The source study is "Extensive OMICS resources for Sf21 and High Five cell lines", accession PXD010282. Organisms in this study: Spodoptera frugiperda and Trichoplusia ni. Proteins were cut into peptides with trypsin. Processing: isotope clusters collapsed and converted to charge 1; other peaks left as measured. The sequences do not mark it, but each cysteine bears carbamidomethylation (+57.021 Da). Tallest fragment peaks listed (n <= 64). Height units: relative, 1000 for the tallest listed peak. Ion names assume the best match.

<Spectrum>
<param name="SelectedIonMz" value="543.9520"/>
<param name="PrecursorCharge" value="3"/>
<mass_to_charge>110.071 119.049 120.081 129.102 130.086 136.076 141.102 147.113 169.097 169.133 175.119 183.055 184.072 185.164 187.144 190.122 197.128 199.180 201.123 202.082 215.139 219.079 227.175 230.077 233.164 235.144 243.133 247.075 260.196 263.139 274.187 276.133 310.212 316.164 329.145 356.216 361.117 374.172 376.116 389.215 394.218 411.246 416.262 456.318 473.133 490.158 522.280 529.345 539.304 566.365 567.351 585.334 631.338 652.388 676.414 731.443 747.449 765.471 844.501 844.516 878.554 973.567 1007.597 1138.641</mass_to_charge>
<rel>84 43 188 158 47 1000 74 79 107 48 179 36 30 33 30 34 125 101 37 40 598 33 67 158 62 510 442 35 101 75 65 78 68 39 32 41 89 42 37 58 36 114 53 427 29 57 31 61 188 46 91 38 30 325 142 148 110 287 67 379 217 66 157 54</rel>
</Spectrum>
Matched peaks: 175.119 = y1, 274.187 = y2, 411.246 = y3, 539.304 = y4, 652.388 = y5, 765.471 = y6, 878.554 = y7, 1007.597 = y8, 1138.641 = y9, 263.139 = b2, 394.218 = y3-NH3, 522.280 = y4-NH3, 235.144 = a2, 199.180 = internal LL-CO, 202.082 = internal ND-CO, 215.139 = internal EL-CO, 219.079 = internal DM-CO, 227.175 = internal LL, 230.077 = internal ND, 243.133 = internal EL, 247.075 = internal DM, 329.145 = internal VND, 356.216 = internal ELL, 361.117 = internal NDM, 374.172 = internal MEL, 376.116 = internal DME, 490.158 = internal NDME, 110.071 = imm. H, 136.076 = imm. Y
Candidate sequences:
  YVNDMELLLQHVR (99%)
Mods: none
Elemental formula: C72H116N20O21S
Monoisotopic mass: 1628.8345 Da
Precursor mass error: -0.2 ppm
Bonds covered: 10 of 12
Observed mass: 1628.834 Da
Stretches of unproven order: Y1-V2, N3-D4